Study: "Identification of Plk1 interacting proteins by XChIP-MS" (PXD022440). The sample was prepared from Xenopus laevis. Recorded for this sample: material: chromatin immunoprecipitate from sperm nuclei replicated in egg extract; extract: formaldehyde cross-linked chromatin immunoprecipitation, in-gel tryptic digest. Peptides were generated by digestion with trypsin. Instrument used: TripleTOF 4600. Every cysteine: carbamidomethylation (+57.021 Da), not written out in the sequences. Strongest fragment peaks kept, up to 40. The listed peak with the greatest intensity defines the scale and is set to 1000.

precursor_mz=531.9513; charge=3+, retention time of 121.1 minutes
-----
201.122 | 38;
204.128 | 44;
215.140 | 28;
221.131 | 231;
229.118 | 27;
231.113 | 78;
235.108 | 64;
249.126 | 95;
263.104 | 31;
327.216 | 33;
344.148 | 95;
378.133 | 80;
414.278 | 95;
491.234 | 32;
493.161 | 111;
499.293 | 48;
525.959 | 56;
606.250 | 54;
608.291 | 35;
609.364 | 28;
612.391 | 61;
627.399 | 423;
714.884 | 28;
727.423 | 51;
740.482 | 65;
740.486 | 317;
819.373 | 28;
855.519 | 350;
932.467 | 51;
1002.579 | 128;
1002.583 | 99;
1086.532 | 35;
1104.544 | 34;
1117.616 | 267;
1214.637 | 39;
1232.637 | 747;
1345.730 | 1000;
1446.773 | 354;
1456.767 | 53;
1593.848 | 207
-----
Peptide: FTIDDFDIGRPLGK (firm)
PTMs: none
Molecular formula: C73H112N18O22
Calculated monoisotopic mass: 1592.8199 Da
Precursor error: +7.7 ppm
Explained intensity: 82%
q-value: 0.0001
Residues whose order the peaks leave open: G9-R10, P11-K14
Interpreted peaks: 1345.73: y12, 1232.64: y11, 627.40: y6, 1446.77: y13, 855.52: y8, 1117.62: y10, 221.13: a2, 1593.85: prec, 1002.58: y9, 493.16: int DDFD, 344.15: int IDD, 249.13: b2, 414.28: y4, 378.13: int DDF, 231.11: b2-H2O, 740.48: y7, 235.11: int DF-CO, 525.96: prec-H2O^3, 1214.64: y11-H2O, 327.22: int IGR, 263.10: int DF, 215.14: int TI, 714.88: y13-H2O^2